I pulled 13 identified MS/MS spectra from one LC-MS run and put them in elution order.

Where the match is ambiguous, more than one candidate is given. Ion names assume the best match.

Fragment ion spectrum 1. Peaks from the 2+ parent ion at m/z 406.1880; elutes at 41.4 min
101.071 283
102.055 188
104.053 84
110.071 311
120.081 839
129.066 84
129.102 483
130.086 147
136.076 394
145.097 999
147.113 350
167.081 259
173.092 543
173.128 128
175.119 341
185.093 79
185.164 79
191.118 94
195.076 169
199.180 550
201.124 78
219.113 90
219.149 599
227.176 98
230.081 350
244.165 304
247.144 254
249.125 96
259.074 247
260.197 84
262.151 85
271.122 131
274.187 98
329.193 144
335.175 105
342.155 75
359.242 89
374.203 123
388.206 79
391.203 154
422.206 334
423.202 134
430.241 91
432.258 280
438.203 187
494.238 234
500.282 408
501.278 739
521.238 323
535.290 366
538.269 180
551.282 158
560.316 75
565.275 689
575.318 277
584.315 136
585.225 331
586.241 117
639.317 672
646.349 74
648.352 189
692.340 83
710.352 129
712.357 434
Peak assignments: y1 +K at 147.113; y3 +GM at 335.175; y4 +S at 422.206; y5 +L at 535.290; y1-H2O at 129.102; y1-NH3 at 130.086; b2-H2O at 259.074; a1 at 102.055; M immonium at 104.053
Sequence: EM(ox)LSGMK, very likely
Monoisotopic mass: 810.3616 Da

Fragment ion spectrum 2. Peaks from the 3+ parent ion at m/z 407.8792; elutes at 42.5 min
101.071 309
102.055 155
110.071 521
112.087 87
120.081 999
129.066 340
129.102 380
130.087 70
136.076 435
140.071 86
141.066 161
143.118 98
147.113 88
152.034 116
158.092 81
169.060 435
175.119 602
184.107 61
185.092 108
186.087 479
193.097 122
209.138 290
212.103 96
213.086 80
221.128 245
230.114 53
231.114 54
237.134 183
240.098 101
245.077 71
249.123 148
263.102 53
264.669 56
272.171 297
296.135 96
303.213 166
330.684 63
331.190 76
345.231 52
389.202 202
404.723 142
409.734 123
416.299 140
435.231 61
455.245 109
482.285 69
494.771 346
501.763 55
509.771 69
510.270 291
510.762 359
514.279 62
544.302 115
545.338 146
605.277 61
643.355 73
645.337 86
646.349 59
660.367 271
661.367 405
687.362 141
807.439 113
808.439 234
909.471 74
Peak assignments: y1 +R at 175.119; y2 +K at 303.213; y3 +I at 416.299; y4 +E at 545.338; y5 +D at 660.367; y5++ at 330.684; y6 +F at 807.439; b2 +GQ at 186.087; y8-H2O++ at 509.771; y8-NH3++ at 510.270; b2-NH3 at 169.060; b3-H2O at 296.135; a2 at 158.092; Q immonium at 101.071; E immonium at 102.055; R-NH3 immonium at 112.087; F immonium at 120.081
Sequence: GQQTFDEIKR, near certain
Monoisotopic mass: 1220.6149 Da

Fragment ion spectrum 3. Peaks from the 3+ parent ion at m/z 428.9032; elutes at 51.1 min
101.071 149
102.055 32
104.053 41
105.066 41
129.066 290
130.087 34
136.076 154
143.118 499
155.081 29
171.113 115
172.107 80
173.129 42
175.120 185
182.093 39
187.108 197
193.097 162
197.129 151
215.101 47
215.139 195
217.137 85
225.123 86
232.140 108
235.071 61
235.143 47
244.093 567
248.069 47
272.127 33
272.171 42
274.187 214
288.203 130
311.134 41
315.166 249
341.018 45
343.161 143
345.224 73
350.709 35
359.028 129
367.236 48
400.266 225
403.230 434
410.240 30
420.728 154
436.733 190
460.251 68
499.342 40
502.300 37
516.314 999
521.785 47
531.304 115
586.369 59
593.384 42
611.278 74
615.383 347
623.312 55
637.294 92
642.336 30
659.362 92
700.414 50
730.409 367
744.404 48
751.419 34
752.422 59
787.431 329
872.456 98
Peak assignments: y1 +R at 175.120; y3 +PK at 400.266; y4 +V at 499.342; y5 +S at 586.369; y6 +N at 700.414; y6++ at 350.709; y8 +GD at 872.456; y8++ at 436.733; y10++ +GI at 521.785; b2-H2O at 225.123; a1 at 102.055; a2 at 215.139
Sequence: ELGIGDNSVPKR, very likely
Monoisotopic mass: 1283.6834 Da

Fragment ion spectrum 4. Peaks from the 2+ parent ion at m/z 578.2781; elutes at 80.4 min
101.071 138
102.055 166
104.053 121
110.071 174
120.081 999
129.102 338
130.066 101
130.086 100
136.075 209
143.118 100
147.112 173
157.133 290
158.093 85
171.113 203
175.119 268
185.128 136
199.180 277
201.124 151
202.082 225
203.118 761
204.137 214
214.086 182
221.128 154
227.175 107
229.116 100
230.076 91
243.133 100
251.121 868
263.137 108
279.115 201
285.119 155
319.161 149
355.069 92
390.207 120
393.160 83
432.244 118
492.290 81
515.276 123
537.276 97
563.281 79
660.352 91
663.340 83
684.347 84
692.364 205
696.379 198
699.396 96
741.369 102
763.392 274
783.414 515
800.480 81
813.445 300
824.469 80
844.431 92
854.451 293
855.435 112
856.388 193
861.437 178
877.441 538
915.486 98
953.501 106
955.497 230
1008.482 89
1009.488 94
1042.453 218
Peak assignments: y1 +K at 147.112; y2 +G at 204.137; y3 +D at 319.161; y4 +L at 432.244; y6 +IM(ox) at 692.364; y7 +A at 763.392; y8 +N at 877.441; y9 +M at 1008.482; b2 +FM at 279.115; b3 +N at 393.160; y1-H2O at 129.102; y1-NH3 at 130.086; y8-CH4SO at 813.445; a2 at 251.121; M immonium at 104.053; F immonium at 120.081; y9 isotope at 1009.488
Sequence: FMNAIM(ox)LDGK, near certain
Monoisotopic mass: 1154.5464 Da
Likely also present: SNTASGFGFLR [z=2] - y1 at 175.119; b2 at 202.082; y4 at 492.290; y6 at 696.379; y7 at 783.414; y8 at 854.451; y9 at 955.497

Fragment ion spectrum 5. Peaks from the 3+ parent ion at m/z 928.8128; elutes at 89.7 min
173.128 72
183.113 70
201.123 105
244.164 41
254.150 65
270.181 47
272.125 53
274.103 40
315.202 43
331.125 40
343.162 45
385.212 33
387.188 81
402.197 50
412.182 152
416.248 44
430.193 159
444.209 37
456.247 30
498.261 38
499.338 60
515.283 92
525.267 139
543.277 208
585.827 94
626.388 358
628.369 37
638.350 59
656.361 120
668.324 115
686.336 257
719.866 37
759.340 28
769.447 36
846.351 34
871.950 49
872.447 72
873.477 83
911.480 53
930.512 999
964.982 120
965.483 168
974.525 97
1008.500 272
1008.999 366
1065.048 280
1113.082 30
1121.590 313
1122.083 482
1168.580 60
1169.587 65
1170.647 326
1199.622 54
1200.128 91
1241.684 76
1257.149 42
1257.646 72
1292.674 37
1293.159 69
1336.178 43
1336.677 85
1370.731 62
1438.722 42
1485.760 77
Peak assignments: y4 at 499.338; y8 at 873.477; y9 +T at 974.525; y11 +PV at 1170.647; y11++ at 585.827; y12 +A at 1241.684; y13 +E at 1370.731; y14 +D at 1485.760; y17++ +SGI at 871.950; y19++ +GE at 964.982; y20++ +S at 1008.500; y21++ +I at 1065.048; y22++ +I at 1121.590; y24++ +GV at 1199.622; y25++ +D at 1257.149; y26++ +A at 1292.674; y27++ +S at 1336.178; b2 +IS at 201.123; b4 +AD at 387.188; b5 +G at 444.209; b6 +V at 543.277; b7 +I at 656.361; b8 +I at 769.447; y22-NH3++ at 1113.082; b2-H2O at 183.113; b3-H2O at 254.150; b6-H2O at 525.267; b7-H2O at 638.350; b13-H2O at 1168.580; a2 at 173.128; a3 at 244.164; a6 at 515.283; a7 at 628.369; internal GVI at 270.181; internal DGV at 272.125; internal SAD at 274.103; internal SADG at 331.125; internal ADGV at 343.162; y17++ isotope at 872.447; y19++ isotope at 965.483; y20++ isotope at 1008.999; y22++ isotope at 1122.083; b13-H2O isotope at 1169.587; y24++ isotope at 1200.128; y25++ isotope at 1257.646; y27++ isotope at 1336.677
Sequence: ISADGVIISGESGIDEAPVTGESTPVRK, near certain
Monoisotopic mass: 2783.4189 Da

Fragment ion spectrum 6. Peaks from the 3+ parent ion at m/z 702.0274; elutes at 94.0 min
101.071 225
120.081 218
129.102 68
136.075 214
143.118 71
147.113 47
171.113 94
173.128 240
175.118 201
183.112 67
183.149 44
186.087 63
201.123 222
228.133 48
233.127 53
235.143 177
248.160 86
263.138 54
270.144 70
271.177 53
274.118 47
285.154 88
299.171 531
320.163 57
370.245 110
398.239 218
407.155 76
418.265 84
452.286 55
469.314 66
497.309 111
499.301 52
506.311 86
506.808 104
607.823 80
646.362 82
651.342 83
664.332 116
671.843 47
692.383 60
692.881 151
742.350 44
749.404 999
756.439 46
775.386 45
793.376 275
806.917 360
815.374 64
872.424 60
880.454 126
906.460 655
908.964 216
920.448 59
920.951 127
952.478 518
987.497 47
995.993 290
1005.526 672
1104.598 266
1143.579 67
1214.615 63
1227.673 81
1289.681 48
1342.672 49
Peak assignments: y1 +R at 175.118; y12++ at 651.342; y14++ +PV at 749.404; y15++ +D at 806.917; y16++ +F at 880.454; y17++ +G at 908.964; y18++ +S at 952.478; y19++ +S at 995.993; b2 +LS at 201.123; y2-NH3 at 271.177; b2-H2O at 183.112; b3-H2O at 270.144; a2 at 173.128; internal SGFD at 407.155; F immonium at 120.081
Sequence: LSSGFDPVTEGDRAAELAIR, very likely
Monoisotopic mass: 2103.0596 Da
Likely also present: LGQVVIEMDGITK [z=2] - y1 at 147.113; b2 at 171.113; y2 at 248.160; b3 at 299.171; b4 at 398.239; y4 at 418.265; b5 at 497.309; y6 at 664.332; y7 at 793.376; y8 at 906.460; y9 at 1005.526; y10 at 1104.598; y12 at 1289.681

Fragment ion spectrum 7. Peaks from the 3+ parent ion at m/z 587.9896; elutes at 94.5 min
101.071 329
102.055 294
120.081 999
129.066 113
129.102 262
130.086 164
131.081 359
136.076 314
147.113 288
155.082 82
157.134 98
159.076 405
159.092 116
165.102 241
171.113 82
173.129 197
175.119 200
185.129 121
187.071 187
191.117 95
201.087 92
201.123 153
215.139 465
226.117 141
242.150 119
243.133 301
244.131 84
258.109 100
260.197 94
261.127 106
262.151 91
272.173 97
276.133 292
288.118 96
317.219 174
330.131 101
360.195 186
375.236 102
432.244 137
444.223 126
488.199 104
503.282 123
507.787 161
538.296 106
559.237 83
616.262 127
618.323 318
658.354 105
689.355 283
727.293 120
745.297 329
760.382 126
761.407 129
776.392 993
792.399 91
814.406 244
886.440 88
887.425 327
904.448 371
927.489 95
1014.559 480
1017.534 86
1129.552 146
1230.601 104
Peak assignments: y1 +R at 175.119; y6 at 761.407; y9 +PGV at 1014.559; y9++ at 507.787; b2 +FQ at 276.133; Q immonium at 101.071; E immonium at 102.055; F immonium at 120.081
Sequence: FQLM(ox)VLPGVTKDEIR, very likely
Monoisotopic mass: 1760.9495 Da
Likely also present: SAEEAAGEIQSAWDGIK [z=3] - y1 at 147.113; b2 at 159.076; y2 at 260.197; b3 at 288.118; y3 at 317.219; y4 at 432.244; b5 at 488.199; b6 at 559.237; b7 at 616.262; y5 at 618.323; b8 at 745.297; y7 at 776.392; y8 at 904.448; y9 at 1017.534

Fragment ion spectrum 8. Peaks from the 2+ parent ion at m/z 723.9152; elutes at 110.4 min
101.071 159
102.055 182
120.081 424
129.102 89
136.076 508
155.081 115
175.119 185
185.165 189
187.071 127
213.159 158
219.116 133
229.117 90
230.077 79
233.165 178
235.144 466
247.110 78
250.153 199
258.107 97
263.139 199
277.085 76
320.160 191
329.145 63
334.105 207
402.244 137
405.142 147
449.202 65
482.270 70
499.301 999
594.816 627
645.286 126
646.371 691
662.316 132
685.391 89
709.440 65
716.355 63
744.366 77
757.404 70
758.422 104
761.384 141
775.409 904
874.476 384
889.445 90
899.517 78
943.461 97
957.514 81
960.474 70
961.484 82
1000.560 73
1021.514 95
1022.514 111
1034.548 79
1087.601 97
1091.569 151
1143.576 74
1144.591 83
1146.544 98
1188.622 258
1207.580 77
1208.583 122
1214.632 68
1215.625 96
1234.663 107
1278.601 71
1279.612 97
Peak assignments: y7 at 685.391; y9 +TI at 899.517; y10 +T at 1000.560; y11 +S at 1087.601; y12 +F at 1234.663; b2 +VL at 213.159; y1-H2O at 129.102; a2 at 185.165; F immonium at 120.081
Sequence: VLFSTTIADAIAPK, very likely
Monoisotopic mass: 1445.8130 Da
Likely also present: VYGLDNVQAGEM(ox)VEFPGGIR [z=3] - y1 at 175.119; b2 at 263.139; b3 at 320.160; y4 at 402.244; y5 at 499.301; b6 at 662.316; b7 at 761.384; y7 at 775.409; y8 at 874.476; b8 at 889.445; b9 at 960.474; y9 at 1021.514; b11 at 1146.544; y11 at 1207.580

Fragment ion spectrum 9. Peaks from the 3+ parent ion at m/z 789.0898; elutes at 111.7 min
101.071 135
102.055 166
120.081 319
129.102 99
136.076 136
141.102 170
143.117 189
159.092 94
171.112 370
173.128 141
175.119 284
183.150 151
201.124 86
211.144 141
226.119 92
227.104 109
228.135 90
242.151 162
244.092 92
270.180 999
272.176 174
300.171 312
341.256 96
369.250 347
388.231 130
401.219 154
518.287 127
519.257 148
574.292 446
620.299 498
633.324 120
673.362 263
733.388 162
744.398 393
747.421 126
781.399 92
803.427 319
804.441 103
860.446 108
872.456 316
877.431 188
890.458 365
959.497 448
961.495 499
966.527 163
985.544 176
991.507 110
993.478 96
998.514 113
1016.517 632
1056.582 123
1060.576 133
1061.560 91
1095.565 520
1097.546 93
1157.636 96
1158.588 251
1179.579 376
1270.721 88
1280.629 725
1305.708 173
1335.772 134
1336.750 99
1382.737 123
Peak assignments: y1 +R at 175.119; y5 at 633.324; y7 +GL at 803.427; y8 +S at 890.458; y9 +A at 961.495; y10 +V at 1060.576; y12 +PL at 1270.721; b8 at 966.527; b9 +E at 1095.565; b11 +PL at 1305.708; y8-H2O at 872.456; y13-NH3 at 1382.737; E immonium at 102.055
Sequence: LVRPEELEEPLVASGLEITDR, very likely
Monoisotopic mass: 2364.2537 Da
Likely also present: AVVVPTVSDNPQTALQAVGEAAAR [z=3] - b2 at 171.112; b3 at 270.180; b4 at 369.250; y4 at 388.231; y6 at 574.292; y7 at 673.362; y8 at 744.398; y10 at 985.544; y11 at 1056.582; y12 at 1157.636

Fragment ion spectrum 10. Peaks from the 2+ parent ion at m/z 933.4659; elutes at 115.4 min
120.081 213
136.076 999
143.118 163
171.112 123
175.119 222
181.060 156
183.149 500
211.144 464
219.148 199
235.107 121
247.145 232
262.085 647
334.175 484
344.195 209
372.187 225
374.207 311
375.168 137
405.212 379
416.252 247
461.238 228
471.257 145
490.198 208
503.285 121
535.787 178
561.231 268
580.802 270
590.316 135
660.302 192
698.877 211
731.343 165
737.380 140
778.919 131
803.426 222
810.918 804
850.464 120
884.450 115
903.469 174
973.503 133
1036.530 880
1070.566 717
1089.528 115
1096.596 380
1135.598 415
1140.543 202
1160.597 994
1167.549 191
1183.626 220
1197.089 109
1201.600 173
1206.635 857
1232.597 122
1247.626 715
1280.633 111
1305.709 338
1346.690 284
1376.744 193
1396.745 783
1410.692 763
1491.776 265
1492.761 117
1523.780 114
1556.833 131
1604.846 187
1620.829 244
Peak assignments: y4 at 416.252; y5 +S at 503.285; y6 +S at 590.316; y7 +F at 737.380; y8 +L at 850.464; y10 +GE at 1036.530; y11 +V at 1135.598; y12 +A at 1206.635; y13 +V at 1305.709; y14 +A at 1376.744; y15 +D at 1491.776; y16 +L at 1604.846; b2 +NM(ox) at 262.085; b3 +L at 375.168; b4 +D at 490.198; b5 +A at 561.231; b6 +V at 660.302; b7 +A at 731.343; F immonium at 120.081
Sequence: NM(ox)LDAVAVGELFSSPTAK, near certain
Monoisotopic mass: 1864.9241 Da
Likely also present: VFPIYSPM(ox)IESVDVVR [z=2] - y1 at 175.119; b2 at 247.145; b3 at 344.195; y7 at 803.426; y10 at 1160.597; y11 at 1247.626; y12 at 1410.692; y13 at 1523.780; y14 at 1620.829

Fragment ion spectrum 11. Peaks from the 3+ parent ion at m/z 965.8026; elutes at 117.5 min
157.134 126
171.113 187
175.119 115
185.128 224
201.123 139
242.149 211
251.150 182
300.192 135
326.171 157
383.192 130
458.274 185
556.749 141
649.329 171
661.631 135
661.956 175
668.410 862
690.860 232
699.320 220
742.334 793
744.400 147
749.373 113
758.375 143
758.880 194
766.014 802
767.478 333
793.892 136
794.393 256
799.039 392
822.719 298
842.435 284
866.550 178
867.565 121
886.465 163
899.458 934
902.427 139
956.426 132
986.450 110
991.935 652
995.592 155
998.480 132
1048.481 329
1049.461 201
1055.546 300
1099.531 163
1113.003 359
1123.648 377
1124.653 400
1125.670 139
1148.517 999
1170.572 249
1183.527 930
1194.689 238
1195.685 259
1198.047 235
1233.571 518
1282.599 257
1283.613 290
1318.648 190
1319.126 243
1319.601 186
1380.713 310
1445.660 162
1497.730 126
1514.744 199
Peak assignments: b13++ at 556.749; b21++ at 956.426; b22++ +A at 991.935; b23++ +I at 1048.481; b24++ +E at 1113.003; b25++ +A at 1148.517; b26++ +V at 1198.047; b27++ +A at 1233.571; y3-H2O at 242.149
Sequence: GGGGRPDMAQAGGPDGSKADEAIEAVAVALAG, very likely
Monoisotopic mass: 2894.3828 Da
Likely also present: AGAMNAAYHVLGGTLSPLDGVGPDDLNIR [z=3] - y1 at 175.119; y7 at 842.435; y8 at 899.458; b10 at 986.450; y10 at 1055.546; b11 at 1099.531; y11 at 1170.572; y13 at 1380.713; b16 at 1514.744

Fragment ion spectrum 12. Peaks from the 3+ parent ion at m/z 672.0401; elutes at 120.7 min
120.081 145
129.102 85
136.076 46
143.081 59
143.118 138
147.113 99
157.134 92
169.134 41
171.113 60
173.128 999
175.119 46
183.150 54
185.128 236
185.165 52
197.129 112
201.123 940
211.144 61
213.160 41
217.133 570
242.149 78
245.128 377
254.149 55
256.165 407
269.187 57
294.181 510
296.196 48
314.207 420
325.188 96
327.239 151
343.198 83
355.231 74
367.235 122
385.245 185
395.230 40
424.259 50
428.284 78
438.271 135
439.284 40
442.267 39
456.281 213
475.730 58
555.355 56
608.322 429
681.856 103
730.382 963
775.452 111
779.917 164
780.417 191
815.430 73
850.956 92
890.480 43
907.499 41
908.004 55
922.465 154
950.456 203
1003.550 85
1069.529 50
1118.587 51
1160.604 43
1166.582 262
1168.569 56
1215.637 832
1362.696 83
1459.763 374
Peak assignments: y1 +K at 147.113; y2 +F at 294.181; y6 at 775.452; y7 +D at 890.480; y8 +L at 1003.550; y9 +D at 1118.587; y10 +P at 1215.637; y10++ at 608.322; y11 +F at 1362.696; y11++ at 681.856; y12 +P at 1459.763; y12++ at 730.382; y13++ +V at 779.917; y14++ +A at 815.430; y15++ +A at 850.956; y16++ +L at 907.499; b2 +SL at 201.123; b3 +L at 314.207; b4 +A at 385.245; b5 +A at 456.281; b6 +V at 555.355; y1-H2O at 129.102; b3-H2O at 296.196; b4-H2O at 367.235; b5-H2O at 438.271; a2 at 173.128; a5 at 428.284; internal AA at 143.081; internal AV-CO at 143.118; internal LA-CO at 157.134; internal VP-CO at 169.134; internal AV at 171.113; internal PL-CO at 183.150; internal LA at 185.128; internal VP at 197.129; internal PL at 211.144; internal PF-CO at 217.133; internal AAV at 242.149; internal PF at 245.128; internal LAA at 256.165; internal LAAV at 355.231; F immonium at 120.081; y13++ isotope at 780.417; y16++ isotope at 908.004
Sequence: SLLAAVPFPDLDRPLDFK, near certain
Monoisotopic mass: 2013.0935 Da

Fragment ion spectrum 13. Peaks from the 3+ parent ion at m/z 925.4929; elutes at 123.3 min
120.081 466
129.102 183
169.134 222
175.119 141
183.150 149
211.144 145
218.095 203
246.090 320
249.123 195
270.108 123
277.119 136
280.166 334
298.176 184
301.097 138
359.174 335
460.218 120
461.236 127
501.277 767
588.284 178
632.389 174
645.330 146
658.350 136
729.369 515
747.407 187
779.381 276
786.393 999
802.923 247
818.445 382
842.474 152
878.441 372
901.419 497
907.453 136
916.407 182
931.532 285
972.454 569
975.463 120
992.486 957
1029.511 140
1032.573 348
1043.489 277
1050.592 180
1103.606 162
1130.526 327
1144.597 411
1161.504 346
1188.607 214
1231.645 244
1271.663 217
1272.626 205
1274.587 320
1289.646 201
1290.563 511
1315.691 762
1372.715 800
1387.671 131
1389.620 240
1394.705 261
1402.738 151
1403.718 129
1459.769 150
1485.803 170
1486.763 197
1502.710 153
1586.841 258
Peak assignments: y6 at 632.389; y7 +D at 747.407; y8 +A at 818.445; y9 +L at 931.532; y10 +T at 1032.573; y11 +A at 1103.606; y13 +PD at 1315.691; y13++ at 658.350; y14 +G at 1372.715; y15 +I at 1485.803; y16 +T at 1586.841; b7 at 779.381; b8 +V at 878.441; b9 +N at 992.486; b11 +PV at 1188.607; b12 +T at 1289.646; b12++ at 645.330; b13 +I at 1402.738; b14 +G at 1459.769; y1-H2O at 129.102; b9-NH3 at 975.463; b12-NH3 at 1272.626; internal GPD at 270.108; internal PVT-H2O at 280.166; internal PVT at 298.176; F immonium at 120.081
Sequence: KFESGMVVNPVTIGPDATLADALGLMK, very likely
Monoisotopic mass: 2773.4394 Da
Likely also present: NMITGAAQMDGAILVC(cam)SAADGPMPQTR [z=3] - y1 at 175.119; b2 at 246.090; b3 at 359.174; b4 at 460.218; y4 at 501.277; b6 at 588.284; y6 at 729.369; y7 at 786.393; y8 at 901.419; y9 at 972.454; y10 at 1043.489; y11 at 1130.526; b12 at 1161.504; b13 at 1274.587; y12 at 1290.563; b14 at 1387.671; y13 at 1389.620; y14 at 1502.710

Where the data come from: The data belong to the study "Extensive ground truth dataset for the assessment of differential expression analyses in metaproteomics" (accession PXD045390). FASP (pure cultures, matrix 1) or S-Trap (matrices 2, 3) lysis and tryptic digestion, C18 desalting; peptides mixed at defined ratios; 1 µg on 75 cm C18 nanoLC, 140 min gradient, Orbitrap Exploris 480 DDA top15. The sample was digested using trypsin. The fragmentation method was HCD, and the measurements were made on Orbitrap Exploris 480.